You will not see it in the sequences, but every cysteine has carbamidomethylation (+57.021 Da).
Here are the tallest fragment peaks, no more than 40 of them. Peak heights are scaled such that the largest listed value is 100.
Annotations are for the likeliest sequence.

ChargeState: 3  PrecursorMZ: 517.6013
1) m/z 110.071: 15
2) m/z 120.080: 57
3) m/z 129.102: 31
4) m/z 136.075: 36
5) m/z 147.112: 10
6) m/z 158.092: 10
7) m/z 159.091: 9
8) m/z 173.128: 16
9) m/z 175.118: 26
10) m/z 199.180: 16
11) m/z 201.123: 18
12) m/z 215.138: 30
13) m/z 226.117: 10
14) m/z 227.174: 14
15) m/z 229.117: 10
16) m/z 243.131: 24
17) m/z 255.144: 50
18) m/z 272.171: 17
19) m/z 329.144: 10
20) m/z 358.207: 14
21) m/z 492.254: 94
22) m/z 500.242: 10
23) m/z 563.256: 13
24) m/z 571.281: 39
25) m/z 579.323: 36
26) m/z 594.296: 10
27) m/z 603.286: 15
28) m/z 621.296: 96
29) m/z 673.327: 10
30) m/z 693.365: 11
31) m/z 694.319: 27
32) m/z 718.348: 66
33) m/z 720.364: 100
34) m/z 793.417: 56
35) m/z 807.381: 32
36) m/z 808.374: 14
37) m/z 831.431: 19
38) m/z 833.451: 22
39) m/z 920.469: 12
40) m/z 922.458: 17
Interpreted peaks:
175.118 y1 +R
272.171 y2 +P
492.254 y4 +GY
621.296 y5 +E
720.364 y6 +V
833.451 y7 +I
500.242 b5
571.281 b6 +A
718.348 b7 +F
831.431 b8 +I
158.092 y1-NH3
255.144 y2-NH3
603.286 y5-H2O
226.117 b2-NH3
201.123 int. VE-CO
229.117 int. VE
329.144 int. DAAA
120.080 immonium F
136.075 immonium Y
Call: NKDAAAFIVEGYPR
Conf.: 0.99
Monoisotopic mass: 1549.7889 Da | Mass error: -4.4 ppm | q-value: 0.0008 | Protein: Adk (MEDL_29459, A0A8S3S612) | Residues: 501-514 | Species: Mytilus edulis

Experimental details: The sample was sourced from Mytilus edulis. Sample conditions: material: digestive gland mitochondria; extract: phosphoprotein enrichment; treatment: hypoxia-reoxygenation (10 min anoxia, 15 min reoxygenation). Cleaved with trypsin. For these measurements the instrument was Q Exactive.